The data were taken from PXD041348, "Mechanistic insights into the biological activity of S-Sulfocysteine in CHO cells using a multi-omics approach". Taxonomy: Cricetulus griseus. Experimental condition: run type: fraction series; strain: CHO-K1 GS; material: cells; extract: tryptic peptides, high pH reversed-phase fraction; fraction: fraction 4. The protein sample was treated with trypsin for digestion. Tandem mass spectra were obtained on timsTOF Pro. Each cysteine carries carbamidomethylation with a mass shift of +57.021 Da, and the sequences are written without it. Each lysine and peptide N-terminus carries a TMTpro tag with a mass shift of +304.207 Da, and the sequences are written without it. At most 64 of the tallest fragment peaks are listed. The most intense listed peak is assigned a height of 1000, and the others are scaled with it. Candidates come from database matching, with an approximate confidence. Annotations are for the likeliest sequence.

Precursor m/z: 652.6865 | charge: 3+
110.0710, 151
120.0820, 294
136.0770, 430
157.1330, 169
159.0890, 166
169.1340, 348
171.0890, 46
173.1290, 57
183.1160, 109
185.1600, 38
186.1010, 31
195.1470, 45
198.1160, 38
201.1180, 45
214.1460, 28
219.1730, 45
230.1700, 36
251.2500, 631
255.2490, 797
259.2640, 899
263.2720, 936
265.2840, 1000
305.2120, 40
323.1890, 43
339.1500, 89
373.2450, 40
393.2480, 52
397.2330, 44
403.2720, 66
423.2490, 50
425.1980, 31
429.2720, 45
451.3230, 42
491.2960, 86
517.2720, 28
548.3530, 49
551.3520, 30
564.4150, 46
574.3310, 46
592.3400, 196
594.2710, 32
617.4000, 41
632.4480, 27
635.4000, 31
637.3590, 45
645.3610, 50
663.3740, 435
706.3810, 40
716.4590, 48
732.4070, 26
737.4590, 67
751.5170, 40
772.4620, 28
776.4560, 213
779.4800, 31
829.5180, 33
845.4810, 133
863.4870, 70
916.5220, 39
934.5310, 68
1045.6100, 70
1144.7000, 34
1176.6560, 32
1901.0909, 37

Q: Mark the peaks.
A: 429.2720 is y4 | 491.2960 is b1 | 592.3400 is b2 | 663.3740 is b3 | 776.4560 is b4 | 863.4870 is b5 | 934.5310 is b6 | 1176.6560 is b8 | 574.3310 is b2-H2O | 645.3610 is b3-H2O | 845.4810 is b5-H2O | 916.5220 is b6-H2O | 136.0770 is immonium Y | 159.0890 is immonium W | 305.2120 is tag ion

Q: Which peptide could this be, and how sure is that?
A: WTAISALEYGMPVTL
Match confidence: 99%

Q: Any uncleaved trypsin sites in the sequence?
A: None were missed.

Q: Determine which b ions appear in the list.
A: b1, b2, b3, b4, b5, b6 and b8.

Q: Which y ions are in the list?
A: y4.